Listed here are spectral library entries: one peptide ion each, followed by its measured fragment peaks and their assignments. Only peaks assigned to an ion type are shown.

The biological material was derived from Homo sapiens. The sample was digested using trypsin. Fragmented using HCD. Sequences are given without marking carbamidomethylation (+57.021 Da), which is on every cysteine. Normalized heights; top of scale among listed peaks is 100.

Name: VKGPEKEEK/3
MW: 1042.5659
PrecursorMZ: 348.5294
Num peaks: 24
129.102 100 y1-H2O+
130.086 11 y1-NH3+
147.113 14 y1+
258.145 11 y2-H2O+
276.156 8 y2+
284.125 7 GPE internal
355.198 3 PEK internal
371.193 3 y6-H2O++
380.198 9 y6++
387.188 11 y3-H2O+
399.704 2 y7-H2O++
405.198 6 y3+
408.709 15 y7++
412.219 5 KGPE internal
463.751 3 y8-H2O++
464.244 4 y8-NH3++
472.756 8 y8++
484.240 3 PEKE internal
533.294 10 y4+
644.325 5 y5-H2O+
662.336 9 y5+
759.389 6 y6+
798.401 4 y7-H2O+
816.411 17 y7+
Probability: 0.99

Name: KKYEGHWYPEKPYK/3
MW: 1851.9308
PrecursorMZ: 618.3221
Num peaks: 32
110.072 9 imm(H)
129.103 65 b2++
136.077 15 imm(Y)
147.114 16 y1+
159.093 31 imm(W)
227.104 12 PE internal
233.130 8 YP-CO internal
261.125 10 YP internal
310.178 11 y2+
355.201 16 PEK internal
363.684 7 b6-NH3++
381.215 9 y6++
389.221 5 y3-H2O+
407.231 55 y3+
456.724 9 b7-NH3++
465.238 28 b7++
518.264 9 YPEK internal
535.327 23 y4+
538.256 10 b8-NH3++
546.771 35 b8++
612.649 9 parent-NH3+++
612.983 13 parent-NH3+++ isotope
652.831 8 y10++
726.367 9 b6-NH3+
743.395 38 b6+
761.424 100 y6+
798.885 34 y12++
862.933 34 y13++
863.431 40 y13++ isotope
924.490 37 y7+
929.469 8 b7+
1092.536 10 b8+
Probability: 0.99

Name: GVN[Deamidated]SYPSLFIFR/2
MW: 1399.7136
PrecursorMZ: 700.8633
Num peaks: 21
120.081 4 imm(F)
129.102 58 a2+
136.076 43 imm(Y)
157.097 10 b2+
175.071 4 N[Deamidated]S-CO internal
175.119 9 y1+
203.066 4 N[Deamidated]S internal
322.187 7 y2+
341.150 3 b4-H2O+
435.272 5 y3+
494.224 5 a5+
504.210 7 b5-H2O+
522.220 4 b5+
582.343 12 y4+
695.422 5 y5+
782.460 10 y6+
862.483 4 y7-NH3+
879.509 100 y7+
1042.574 23 y8+
1129.604 2 y9+
1244.636 12 y10+
Probability: 0.99